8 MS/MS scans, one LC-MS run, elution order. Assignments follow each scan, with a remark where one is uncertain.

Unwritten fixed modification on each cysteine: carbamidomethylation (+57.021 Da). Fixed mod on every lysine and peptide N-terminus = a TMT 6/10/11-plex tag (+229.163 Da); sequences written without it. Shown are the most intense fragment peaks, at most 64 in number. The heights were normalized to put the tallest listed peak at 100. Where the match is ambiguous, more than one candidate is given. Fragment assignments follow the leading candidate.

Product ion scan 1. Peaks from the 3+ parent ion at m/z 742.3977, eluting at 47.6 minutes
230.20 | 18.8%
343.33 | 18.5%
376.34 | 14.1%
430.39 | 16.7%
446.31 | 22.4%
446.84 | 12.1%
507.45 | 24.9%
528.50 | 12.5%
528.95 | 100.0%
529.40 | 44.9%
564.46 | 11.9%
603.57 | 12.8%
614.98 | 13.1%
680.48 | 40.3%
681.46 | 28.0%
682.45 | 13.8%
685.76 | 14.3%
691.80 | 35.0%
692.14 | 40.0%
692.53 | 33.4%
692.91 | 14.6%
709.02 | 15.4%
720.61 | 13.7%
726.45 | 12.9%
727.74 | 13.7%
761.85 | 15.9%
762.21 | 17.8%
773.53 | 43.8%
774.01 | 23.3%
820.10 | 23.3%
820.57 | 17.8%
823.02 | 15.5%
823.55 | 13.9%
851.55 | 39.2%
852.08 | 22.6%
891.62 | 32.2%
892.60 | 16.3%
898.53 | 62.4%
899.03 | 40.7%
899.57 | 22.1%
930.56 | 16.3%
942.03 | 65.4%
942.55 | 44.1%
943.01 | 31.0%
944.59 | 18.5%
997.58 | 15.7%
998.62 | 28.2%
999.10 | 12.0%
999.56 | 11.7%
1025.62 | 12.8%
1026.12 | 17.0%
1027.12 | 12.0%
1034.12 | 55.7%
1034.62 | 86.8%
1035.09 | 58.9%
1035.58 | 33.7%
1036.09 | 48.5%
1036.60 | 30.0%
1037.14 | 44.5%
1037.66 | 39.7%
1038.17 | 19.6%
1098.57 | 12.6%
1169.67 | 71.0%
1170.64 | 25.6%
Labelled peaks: b1 343.33, b2 430.39, b6^2 528.95, b7^2 or y4-NH3 564.46, b8^2 614.98, y5 680.48, b10^2 709.02, b11^2 773.53, b12^2 823.02, b13^2 851.55, y14^2 898.53, y15^2 942.03, b14^2 944.59, y8 997.58, b15^2 1026.12, y9 1098.57, y10 1169.67, y10 isotope 1170.64
Match: ISPGKN[Deamidated]ATGMEVGWYR 80%

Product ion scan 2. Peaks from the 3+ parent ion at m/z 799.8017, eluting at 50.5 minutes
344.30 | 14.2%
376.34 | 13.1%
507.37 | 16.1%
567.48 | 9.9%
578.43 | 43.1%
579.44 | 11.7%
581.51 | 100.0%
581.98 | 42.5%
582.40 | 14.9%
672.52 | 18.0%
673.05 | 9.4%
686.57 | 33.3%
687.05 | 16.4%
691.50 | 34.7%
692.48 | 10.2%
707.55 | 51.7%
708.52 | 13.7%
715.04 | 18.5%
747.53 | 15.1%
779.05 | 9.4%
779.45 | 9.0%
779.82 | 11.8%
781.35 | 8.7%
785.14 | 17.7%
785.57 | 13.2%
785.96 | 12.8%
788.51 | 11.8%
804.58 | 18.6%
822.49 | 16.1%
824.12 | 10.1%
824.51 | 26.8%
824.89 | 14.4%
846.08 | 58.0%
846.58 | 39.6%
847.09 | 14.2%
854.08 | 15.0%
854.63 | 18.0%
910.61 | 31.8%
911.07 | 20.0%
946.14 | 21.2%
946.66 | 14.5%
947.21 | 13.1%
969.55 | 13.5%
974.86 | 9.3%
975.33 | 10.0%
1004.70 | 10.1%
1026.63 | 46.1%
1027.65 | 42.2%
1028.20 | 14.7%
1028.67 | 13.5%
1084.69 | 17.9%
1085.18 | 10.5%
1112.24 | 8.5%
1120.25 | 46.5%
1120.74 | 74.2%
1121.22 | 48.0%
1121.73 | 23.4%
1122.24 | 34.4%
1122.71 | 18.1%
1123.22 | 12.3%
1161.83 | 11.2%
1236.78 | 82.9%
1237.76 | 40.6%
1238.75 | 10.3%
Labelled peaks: b1 344.30, y1 376.34, b2 507.37, y3 or b3 578.43, b6^2 581.51, b8^2 686.57, b4 691.50, b4 isotope 692.48, y4 707.55, y4 isotope 708.52, b9^2 715.04, b10^2 or y10-H2O^2 788.51, b5 804.58, y5 822.49, b11^2 846.08, y11^2 854.08, y12^2 or b12^2 910.61, y13^2 946.14, y6 969.55, y7 1026.63, b6 1161.83, y9 1236.78, y9 isotope 1237.76
Match: NYAIIKPIGFN[Deamidated]ETTK 98%

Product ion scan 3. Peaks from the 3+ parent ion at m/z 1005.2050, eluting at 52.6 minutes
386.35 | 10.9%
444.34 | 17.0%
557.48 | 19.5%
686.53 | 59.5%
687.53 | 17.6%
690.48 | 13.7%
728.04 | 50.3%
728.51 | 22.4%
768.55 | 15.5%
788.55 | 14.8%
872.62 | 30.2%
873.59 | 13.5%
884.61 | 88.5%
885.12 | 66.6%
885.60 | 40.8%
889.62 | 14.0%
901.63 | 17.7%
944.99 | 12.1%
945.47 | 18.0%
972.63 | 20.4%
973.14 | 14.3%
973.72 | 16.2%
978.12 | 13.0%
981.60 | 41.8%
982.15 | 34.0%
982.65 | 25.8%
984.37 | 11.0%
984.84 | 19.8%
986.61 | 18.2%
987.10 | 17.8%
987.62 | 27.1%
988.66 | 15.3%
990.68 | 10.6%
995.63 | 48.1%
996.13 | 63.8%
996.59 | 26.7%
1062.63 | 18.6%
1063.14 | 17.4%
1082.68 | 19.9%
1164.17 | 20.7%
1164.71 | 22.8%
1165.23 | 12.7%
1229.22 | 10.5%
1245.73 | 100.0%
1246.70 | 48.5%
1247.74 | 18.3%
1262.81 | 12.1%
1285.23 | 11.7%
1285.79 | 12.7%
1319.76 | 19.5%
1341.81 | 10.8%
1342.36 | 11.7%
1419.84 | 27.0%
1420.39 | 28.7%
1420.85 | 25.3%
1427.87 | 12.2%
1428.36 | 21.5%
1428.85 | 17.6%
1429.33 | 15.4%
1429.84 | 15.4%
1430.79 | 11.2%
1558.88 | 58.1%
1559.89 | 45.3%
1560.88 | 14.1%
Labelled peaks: b2 444.34, b3 557.48, b4 686.53, b4 isotope 687.53, b8^2 728.04, b5 872.62, b5 isotope 873.59, b11^2 884.61, a6 972.63, y8 981.60, y9 1082.68, y17^2 1164.17, y10 1245.73, y10 isotope 1246.70, y19^2 1285.23, y20^2 1341.81, b20^2 1419.84, y13 1558.88, y13 isotope 1559.89
Match: TILEWQPKPTN[Deamidated]YTYTVQISDR selected as M+1 90%

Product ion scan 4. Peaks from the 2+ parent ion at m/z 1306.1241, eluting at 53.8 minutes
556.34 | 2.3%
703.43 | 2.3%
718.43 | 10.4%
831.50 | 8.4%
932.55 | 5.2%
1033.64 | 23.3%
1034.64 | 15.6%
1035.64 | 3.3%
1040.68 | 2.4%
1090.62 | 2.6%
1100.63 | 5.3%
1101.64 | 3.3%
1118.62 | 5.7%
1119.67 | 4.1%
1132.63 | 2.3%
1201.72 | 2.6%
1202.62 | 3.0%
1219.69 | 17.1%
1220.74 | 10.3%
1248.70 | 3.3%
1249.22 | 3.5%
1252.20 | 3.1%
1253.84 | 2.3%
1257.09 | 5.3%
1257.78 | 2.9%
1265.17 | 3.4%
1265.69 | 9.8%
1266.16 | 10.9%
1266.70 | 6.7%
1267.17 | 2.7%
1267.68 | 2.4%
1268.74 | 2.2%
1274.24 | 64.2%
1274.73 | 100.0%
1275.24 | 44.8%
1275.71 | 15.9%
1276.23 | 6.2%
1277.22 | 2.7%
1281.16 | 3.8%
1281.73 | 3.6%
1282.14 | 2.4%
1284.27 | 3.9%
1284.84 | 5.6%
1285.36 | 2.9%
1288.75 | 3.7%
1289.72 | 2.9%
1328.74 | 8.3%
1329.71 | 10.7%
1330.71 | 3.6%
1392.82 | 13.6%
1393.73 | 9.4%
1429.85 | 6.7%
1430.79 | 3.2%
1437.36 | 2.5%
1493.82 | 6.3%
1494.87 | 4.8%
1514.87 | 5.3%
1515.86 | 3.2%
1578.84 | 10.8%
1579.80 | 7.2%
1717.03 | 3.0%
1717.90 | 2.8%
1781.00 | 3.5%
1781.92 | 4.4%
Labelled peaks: y5 556.34, y6 703.43, b4 718.43, b5 831.50, b6 932.55, y10 1033.64, y10 isotope 1034.64, a7 1090.62, b7-H2O 1100.63, b7 1118.62, b7 isotope 1119.67, b8-H2O 1201.72, b8-NH3 1202.62, b8 1219.69, b8 isotope 1220.74, a9 1288.75, y13 1392.82, y13 isotope 1393.73, y14 1493.82, y14 isotope 1494.87, b11 1578.84, b11 isotope 1579.80, y16 1781.00, y16 isotope 1781.92
Match: NNMEITWTPM[Oxidation]N[Deamidated]ATSAFGPNLR 90%

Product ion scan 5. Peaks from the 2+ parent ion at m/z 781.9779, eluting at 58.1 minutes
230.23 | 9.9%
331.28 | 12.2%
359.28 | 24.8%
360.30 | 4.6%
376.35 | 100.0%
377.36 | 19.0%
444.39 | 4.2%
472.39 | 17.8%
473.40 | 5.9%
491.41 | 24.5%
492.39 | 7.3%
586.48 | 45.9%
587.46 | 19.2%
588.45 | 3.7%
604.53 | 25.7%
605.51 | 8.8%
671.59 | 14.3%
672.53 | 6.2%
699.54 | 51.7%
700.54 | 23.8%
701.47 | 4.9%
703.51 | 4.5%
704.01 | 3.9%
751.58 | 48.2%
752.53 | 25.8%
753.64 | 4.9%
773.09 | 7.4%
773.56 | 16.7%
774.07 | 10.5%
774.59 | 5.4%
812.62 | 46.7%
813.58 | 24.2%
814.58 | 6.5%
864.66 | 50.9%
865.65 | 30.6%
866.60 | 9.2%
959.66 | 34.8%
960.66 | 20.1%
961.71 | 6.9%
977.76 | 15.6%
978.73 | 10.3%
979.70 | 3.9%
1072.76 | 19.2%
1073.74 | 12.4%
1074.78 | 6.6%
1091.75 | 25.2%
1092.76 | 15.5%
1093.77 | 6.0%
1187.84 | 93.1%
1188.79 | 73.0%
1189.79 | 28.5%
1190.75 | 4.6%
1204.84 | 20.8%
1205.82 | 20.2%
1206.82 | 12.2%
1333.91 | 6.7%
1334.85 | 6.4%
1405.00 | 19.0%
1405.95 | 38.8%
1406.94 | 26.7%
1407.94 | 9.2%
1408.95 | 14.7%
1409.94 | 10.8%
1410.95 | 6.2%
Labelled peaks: a1 331.28, b1 359.28, b1 isotope 360.30, y1 376.35, y1 isotope 377.36, a2 444.39, b2 472.39, y2 491.41, y2 isotope 492.39, b3 586.48, y3 604.53, y3 isotope 605.51, b4 699.54, b4 isotope 700.54, y4 751.58, y4 isotope 752.53, precursor-H2O^2 773.09, b5 812.62, b5 isotope 813.58, y5 864.66, y5 isotope 865.65, b6 959.66, y6 977.76, y6 isotope 978.73, b7 1072.76, b7 isotope 1073.74, y7 1091.75, y7 isotope 1092.76, b8 1187.84, b8 isotope 1188.79, y8 1204.84
Match: ELNILFLN[Deamidated]K 99%

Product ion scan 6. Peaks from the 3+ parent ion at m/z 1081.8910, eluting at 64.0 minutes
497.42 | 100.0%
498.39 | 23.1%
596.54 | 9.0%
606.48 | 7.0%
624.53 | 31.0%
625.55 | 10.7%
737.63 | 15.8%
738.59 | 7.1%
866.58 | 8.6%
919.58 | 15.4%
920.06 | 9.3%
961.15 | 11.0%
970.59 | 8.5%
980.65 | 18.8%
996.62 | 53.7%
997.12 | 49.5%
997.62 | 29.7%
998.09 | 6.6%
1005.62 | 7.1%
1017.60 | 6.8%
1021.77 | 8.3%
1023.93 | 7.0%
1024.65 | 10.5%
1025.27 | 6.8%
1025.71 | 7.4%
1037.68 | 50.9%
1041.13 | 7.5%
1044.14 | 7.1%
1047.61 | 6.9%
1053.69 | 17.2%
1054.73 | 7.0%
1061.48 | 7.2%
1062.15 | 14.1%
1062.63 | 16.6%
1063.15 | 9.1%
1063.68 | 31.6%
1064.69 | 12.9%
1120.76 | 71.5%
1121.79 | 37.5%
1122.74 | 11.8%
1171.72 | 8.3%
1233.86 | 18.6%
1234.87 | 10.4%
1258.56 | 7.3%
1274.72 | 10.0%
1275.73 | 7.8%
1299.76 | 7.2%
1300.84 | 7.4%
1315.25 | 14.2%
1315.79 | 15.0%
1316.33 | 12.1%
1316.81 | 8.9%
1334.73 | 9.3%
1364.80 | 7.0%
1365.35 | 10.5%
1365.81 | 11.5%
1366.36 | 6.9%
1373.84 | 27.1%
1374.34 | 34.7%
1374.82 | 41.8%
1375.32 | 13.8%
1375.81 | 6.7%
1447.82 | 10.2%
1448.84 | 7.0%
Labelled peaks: y4 497.42, y4 isotope 498.39, y5 596.54, b12^2 919.58, b13-H2O^2 961.15, b14-H2O^2 or a6 996.62, b6 1024.65, b15^2 1062.15, y10 1120.76, y10 isotope 1121.79, b7 1171.72, y11 1233.86, y11 isotope 1234.87, b19^2 1274.72, b20-H2O^2 1315.25, b8 1334.73, b21-H2O^2 1364.80, b21^2 1373.84, b9 1447.82, b9 isotope 1448.84
Match: YPQDYQFYIQN[Deamidated]FTALPLNTVVPPQR selected as M+1 75%

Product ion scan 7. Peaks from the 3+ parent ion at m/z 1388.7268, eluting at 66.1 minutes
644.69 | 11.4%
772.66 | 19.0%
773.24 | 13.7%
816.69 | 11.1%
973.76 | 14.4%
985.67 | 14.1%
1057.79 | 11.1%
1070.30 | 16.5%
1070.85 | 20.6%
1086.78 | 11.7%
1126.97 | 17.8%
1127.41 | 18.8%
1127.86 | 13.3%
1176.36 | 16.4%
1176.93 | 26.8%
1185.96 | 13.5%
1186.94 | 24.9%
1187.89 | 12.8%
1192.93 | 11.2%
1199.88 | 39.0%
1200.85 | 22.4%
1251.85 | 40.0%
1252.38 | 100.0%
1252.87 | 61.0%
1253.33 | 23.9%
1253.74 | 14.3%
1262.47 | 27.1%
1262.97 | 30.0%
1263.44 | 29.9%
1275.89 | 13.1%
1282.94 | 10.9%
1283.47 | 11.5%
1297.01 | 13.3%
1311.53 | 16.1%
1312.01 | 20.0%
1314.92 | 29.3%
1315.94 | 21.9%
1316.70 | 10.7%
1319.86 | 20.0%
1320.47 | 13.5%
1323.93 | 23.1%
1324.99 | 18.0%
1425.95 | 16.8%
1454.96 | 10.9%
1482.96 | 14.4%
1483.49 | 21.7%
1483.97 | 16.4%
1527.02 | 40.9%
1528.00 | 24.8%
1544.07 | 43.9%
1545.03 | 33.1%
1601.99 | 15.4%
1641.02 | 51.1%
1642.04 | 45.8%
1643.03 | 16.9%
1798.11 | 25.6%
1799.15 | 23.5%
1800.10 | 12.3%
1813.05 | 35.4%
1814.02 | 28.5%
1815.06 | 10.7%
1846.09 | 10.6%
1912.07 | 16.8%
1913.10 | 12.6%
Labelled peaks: b4 644.69, b12^2 772.66, b6 816.69, y9 973.76, b16^2 985.67, b8 1057.79, b18^2 1070.85, y10 1086.78, b19^2 1127.41, b20^2 1176.93, b9 1186.94, b9 isotope 1187.89, y11 1199.88, y11 isotope 1200.85, y24^2 or b22^2 1262.97, y12 1314.92, y12 isotope 1315.94, b23^2 1319.86, b10 1323.93, b10 isotope 1324.99, b25^2 1425.95, b26^2 1483.49, y14 1527.02, y14 isotope 1528.00, b12 1544.07, b12 isotope 1545.03, y15 or b13 1641.02, y17 1813.05, y17 isotope 1814.02, y18 1912.07, y18 isotope 1913.10
Match: STLLATIQEHGYPTIN[Deamidated]LGIVGDNPDDLLNALNEGISR 60%; STLLATIQEHGYPTINLGIVGDNPDDLLNALNEGISR selected as M+1 10%; STLLATIQEHGYPTINLGIVGDN[Deamidated]PDDLLNALNEGISR 10%

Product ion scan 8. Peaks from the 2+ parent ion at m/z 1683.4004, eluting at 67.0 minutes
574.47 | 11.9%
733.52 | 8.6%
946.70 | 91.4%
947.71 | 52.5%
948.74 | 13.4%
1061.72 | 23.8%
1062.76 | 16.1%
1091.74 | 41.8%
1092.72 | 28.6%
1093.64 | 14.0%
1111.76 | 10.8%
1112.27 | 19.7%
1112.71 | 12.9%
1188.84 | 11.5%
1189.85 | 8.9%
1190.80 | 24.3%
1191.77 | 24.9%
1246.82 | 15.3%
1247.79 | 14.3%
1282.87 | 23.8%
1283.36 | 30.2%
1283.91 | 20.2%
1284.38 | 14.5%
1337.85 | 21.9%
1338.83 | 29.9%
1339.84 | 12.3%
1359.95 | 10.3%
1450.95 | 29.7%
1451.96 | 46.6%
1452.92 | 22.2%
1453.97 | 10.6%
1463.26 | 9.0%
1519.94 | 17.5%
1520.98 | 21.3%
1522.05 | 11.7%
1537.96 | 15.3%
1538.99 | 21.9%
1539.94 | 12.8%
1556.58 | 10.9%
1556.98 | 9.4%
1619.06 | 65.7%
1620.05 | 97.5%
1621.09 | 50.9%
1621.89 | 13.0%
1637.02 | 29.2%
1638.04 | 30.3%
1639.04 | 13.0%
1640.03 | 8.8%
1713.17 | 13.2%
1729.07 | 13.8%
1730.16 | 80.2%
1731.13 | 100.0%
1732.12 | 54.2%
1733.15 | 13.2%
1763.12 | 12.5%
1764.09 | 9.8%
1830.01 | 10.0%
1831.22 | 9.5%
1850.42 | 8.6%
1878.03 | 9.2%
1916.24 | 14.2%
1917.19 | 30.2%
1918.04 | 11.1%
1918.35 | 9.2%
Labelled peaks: y3 574.47, b5 733.52, y7 946.70, y7 isotope 947.71, y8 1061.72, y8 isotope 1062.76, b8 1091.74, b8 isotope 1092.72, y9 1189.85, b9 1190.80, y10 1246.82, y10 isotope 1247.79, b10 1337.85, y11 1359.95, b11 1450.95, b12-H2O 1519.94, b12-NH3 1520.98, b12-NH3 isotope 1522.05, b12 1537.96, b13-H2O 1619.06, b13 1637.02, b13 isotope 1638.04, y14 1730.16, y14 isotope 1731.13, y16 1916.24
Match: GLYGINEDVFLSVPCILGQN[Deamidated]GISDVVK 95%

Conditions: The sample was sourced from Mus musculus. The study asks whether the schizophrenia-associated A391T variant of the manganese transporter SLC39A8 changes protein N-glycosylation in the brain, using homozygous knock-in mice compared with wild type. Cortex N-glycopeptides from several mice were enriched, TMT-labelled, pooled and fractionated by high-pH reversed phase. These runs are fractions of one multiplexed pool. Sample conditions: material: cerebral cortex; time: adult; extract: N-glycopeptides (HILIC and multi-lectin enrichment, PNGase F deglycosylated); fraction: 13. The enzyme used for digestion was trypsin. Spectra were acquired by CID fragmentation; the instrument was Orbitrap Fusion Lumos. The fragment scans are low resolution (about ±0.5 m/z).